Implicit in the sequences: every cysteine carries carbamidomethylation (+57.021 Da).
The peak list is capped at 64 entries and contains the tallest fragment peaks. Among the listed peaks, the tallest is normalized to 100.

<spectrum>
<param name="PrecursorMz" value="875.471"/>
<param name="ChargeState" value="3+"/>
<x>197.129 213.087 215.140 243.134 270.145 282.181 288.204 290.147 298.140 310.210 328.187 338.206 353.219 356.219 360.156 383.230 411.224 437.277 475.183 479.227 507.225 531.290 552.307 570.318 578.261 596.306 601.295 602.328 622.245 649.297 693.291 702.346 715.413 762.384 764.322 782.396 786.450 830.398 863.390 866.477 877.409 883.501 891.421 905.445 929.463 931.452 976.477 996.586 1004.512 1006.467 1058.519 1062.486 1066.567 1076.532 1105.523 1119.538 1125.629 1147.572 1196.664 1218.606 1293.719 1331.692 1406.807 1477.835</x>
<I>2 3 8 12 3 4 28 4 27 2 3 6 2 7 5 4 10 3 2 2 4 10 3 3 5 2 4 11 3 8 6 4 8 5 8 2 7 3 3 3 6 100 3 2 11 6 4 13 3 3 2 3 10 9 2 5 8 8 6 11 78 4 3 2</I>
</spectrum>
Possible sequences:
1. ELLVDPDFFAALPAELPALAGADLR, secure
Explained intensity: 81%; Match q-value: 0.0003; Protein: Tyrocidine synthase 3 (tycC3, A0ABY3YY77); Location: 660-684
Interpreted peaks:
288.204,y2
531.290,y5
602.328,y6
715.413,y7
786.450,y8
883.501,y9
996.586,y10
1125.629,y11
1196.664,y12
1293.719,y13
1406.807,y14
1477.835,y15
243.134,b2
356.219,b3
570.318,b5
782.396,b7
929.463,b8
1076.532,b9
1147.572,b10
1218.606,b11
1331.692,b12
866.477,y9-NH3
338.206,b3-H2O
437.277,b4-H2O
552.307,b5-H2O
1058.519,b9-H2O
215.140,a2
213.087,DP internal
282.181,ALP internal
298.140,PAE internal
328.187,LVD internal
353.219,AALP internal
360.156,PDF internal
411.224,LPAE internal
475.183,DPDF internal
507.225,PDFF internal
578.261,PDFFA internal
649.297,PDFFAA internal

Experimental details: The sample analysed here came from Streptomyces rimosus subsp. rimosus. Glass-bead lysis in ammonium bicarbonate, trifluoroethanol, DTT/iodoacetamide, trypsin digestion, SepPak cleanup; nanoLC C18 67 min gradient on Q Exactive Plus, data-dependent top 10 HCD; MaxQuant label-free quantification. Sample details: material: cells. For digestion, trypsin was used. The software merged each recognised isotope cluster into one peak at charge 1.